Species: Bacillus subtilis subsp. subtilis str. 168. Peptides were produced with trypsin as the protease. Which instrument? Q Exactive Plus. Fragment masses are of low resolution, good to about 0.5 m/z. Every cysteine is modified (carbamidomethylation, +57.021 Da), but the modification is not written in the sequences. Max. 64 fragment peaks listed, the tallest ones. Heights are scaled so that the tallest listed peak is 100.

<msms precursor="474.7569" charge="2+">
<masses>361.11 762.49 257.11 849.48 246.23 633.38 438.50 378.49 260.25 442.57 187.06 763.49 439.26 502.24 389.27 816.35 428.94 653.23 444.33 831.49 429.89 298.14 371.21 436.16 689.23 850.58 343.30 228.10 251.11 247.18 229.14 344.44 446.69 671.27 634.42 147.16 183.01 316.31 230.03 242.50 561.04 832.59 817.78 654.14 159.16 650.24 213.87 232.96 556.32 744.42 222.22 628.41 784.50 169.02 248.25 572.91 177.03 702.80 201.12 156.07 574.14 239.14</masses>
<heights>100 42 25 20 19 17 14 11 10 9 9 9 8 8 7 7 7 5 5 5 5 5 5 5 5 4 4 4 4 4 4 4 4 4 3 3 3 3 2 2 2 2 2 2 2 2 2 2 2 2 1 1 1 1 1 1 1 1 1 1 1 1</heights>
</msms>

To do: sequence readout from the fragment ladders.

From precursor m/z 474.7569 and charge 2+, the neutral mass comes to 947.499 Da.

y series (read from the C-terminus; start 19.018, water plus a proton):
y1 147.16: +128.14 = K/Q
y2 260.25: +113.09 = L/I
y3 389.27: +129.02 = E
y5 633.38: +244.11 = a gap (could be D + E, or F + P, or L/I + M, or M(+15.99) + P, in either order)
y6 762.49: +129.11 = E
y7 849.48: +86.99 = S
The last y ion falls 99.03 short of MH+, which corresponds to V

We read the b series from the N-terminus, starting from a proton (1.007):
b? 187.06: +186.05 = a gap (could be W, or A + D, or E + G, or S + V, in either order)
b? 316.31: +129.25 = E
b? 689.23: +372.92 = a gap of unknown composition
From the end of the b ladder to the whole peptide (MH+, less water): 241.27 = a gap (could be K/Q + L/I, in either order)

What the steps support is VSE[gap 244.11]EL(K/Q); they leave the rest open. Mass does not tell L from I, so L stands for either.

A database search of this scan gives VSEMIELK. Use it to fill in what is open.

- MI: calculated 244.125, observed 244.11
The whole peptide comes to 947.500 Da, against 947.499 measured.

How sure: almost certain, 99%
Peak labels: 147.16 (y1 +K), 260.25 (y2 +L), 389.27 (y3 +E), 633.38 (y5 +MI), 762.49 (y6 +E), 849.48 (y7 +S), 187.06 (b2 +VS), 316.31 (b3 +E), 689.23 (b6 +MIE), 371.21 (y3-H2O), 831.49 (y7-H2O), 298.14 (b3-H2O), 671.27 (b6-H2O), 634.42 (y5 M+1), 763.49 (y6 M+1), 832.59 (y7-H2O M+1), 850.58 (y7 M+1)